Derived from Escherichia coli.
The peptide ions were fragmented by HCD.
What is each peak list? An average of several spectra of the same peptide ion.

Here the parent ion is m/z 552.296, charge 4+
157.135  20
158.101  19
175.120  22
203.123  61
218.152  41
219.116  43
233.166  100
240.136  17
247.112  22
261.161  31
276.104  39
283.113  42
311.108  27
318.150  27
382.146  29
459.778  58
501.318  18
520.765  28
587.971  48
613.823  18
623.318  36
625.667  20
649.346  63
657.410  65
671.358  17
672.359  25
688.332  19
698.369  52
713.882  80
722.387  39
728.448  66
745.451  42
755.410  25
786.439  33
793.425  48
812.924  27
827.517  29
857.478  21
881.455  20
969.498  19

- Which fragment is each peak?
  y2 +AK (218.15), y7 (745.45), y13²⁺ (755.41), y14²⁺ +D (812.92), y15²⁺ +H (881.46), y15³⁺ (587.97), y16³⁺ +L (625.67), y17³⁺ +A (649.35), y18³⁺ +F (698.37), b2 +LF (261.16), a2 (233.17), int(FA) (219.12)

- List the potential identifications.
  LFALHDHNEQQKAETLLAK - very high

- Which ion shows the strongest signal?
  The identity of the m/z 233.166 peak is a2: the first 2 residues (LF), charge 1+, minus CO.

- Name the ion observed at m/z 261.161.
  At m/z 261.161 the ion is b2, which denotes the first 2 residues (LF), charge 1+.

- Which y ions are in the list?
  y2, y7, y13, y14, y15, y16, y17 and y18.

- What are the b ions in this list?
  b2.